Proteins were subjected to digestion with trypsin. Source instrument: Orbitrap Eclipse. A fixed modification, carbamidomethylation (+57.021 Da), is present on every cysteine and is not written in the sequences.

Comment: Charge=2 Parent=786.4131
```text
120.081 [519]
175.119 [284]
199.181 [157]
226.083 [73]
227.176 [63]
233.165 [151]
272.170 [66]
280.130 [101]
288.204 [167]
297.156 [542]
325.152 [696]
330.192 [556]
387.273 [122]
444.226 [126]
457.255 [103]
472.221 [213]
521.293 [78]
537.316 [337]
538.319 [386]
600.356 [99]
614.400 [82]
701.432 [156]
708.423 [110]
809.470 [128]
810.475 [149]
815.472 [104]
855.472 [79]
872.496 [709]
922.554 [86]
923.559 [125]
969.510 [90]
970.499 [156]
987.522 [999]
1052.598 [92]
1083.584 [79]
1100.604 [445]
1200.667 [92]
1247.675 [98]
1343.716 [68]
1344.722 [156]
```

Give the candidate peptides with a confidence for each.
1) [Gln->pyro-Glu]-QNVFLDGNSNLVLR 0.99

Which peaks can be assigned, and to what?
175.119 = y1 | 288.204 = y2 | 387.273 = y3 | 614.400 = y5 | 701.432 = y6 | 815.472 = y7 | 872.496 = y8 | 987.522 = y9 | 1100.604 = y10 | 1247.675 = y11 | 226.083 = b2 | 325.152 = b3 | 472.221 = b4 | 855.472 = y8-NH3 | 969.510 = y9-H2O | 970.499 = y9-NH3 | 1083.584 = y10-NH3 | 297.156 = a3 | 444.226 = a4 | 120.081 = imm. F

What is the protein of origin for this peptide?
Possible beta-1,3-glucanase (Rv0315, O07242), residues 104 to 117.